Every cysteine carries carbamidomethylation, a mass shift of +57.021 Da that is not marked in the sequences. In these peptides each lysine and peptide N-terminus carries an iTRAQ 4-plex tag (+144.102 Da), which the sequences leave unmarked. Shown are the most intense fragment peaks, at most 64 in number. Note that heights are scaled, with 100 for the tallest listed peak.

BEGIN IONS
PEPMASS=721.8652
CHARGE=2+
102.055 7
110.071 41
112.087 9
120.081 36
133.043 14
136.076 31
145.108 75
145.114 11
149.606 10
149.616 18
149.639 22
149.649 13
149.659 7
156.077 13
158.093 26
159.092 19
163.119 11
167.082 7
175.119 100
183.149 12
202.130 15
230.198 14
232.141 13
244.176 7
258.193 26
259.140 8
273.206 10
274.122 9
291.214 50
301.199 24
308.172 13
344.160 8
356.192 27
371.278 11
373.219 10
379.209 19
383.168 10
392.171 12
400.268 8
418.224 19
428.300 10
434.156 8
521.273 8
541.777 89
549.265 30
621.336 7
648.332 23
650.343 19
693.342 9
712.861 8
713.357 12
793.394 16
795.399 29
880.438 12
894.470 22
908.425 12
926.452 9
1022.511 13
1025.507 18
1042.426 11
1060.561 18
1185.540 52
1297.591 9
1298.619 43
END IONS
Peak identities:
112.087,R-17 immonium
120.081,F immonium
133.043,C(cam) immonium
145.108,intact tag
158.093,y1-17
175.119,y1
230.198,a1
258.193,b1
259.140,y2-17
356.192,y3-17
373.219,y3
418.224,b2
521.273,a3
549.265,b3
648.332,b4
712.861,precursor-18^2
713.357,precursor-17^2
795.399,b5
894.470,y8
1025.507,y9
1185.540,y10
Potential peptides:
* ICMVFSTSPTR, 0.99
Modified residues: only the fixed ones
Precursor error: -1.5 ppm
Explained intensity: 44%
Source protein: Calcium and integrin-binding protein 1 (Cib1, Q9Z0F4)
Location: 73-83
Precursor neutral mass: 1441.716 Da
Residues the ladder does not order: S6-S8, P9-T10

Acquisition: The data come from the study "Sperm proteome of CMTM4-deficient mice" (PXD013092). The analysed material came from Mus musculus. Proteins were proteolysed with trypsin. The mass spectrometer was Q Exactive.